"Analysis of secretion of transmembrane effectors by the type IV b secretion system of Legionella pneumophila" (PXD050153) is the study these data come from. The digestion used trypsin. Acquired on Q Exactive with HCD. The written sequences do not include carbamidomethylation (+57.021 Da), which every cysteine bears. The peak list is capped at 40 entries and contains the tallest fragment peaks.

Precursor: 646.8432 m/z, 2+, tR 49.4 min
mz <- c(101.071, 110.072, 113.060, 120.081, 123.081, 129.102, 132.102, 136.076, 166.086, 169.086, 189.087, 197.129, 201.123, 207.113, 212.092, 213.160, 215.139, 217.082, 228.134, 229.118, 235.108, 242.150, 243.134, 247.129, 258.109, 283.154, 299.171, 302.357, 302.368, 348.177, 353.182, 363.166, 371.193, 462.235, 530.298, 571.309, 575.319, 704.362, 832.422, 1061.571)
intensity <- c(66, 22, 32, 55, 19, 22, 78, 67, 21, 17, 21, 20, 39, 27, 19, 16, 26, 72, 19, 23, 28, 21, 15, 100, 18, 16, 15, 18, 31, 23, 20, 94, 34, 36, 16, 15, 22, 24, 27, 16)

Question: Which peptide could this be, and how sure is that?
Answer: YAQVLEQLTDL, 0.99

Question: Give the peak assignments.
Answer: immonium Q (101.071), y1 (132.102), immonium Y (136.076), internal TD-CO (189.087), internal LT-H2O (197.129), a2 (207.113), internal VL (213.160), internal LT (215.139), internal TD (217.082), internal QV (228.134), y2-H2O (229.118), b2 (235.108), internal QL (242.150), internal LE (243.134), y2 (247.129), internal EQ (258.109), internal AQV (299.171), y3 (348.177), internal LEQ-H2O (353.182), b3 (363.166), internal LEQ (371.193), b4 (462.235), y5-H2O (571.309), b5 (575.319), b6 (704.362), b7 (832.422)

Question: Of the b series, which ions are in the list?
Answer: b2, b3, b4, b5, b6 and b7.

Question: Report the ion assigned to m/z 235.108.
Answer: Peak m/z 235.108 -> b2: the first 2 residues (YA), charge 1+.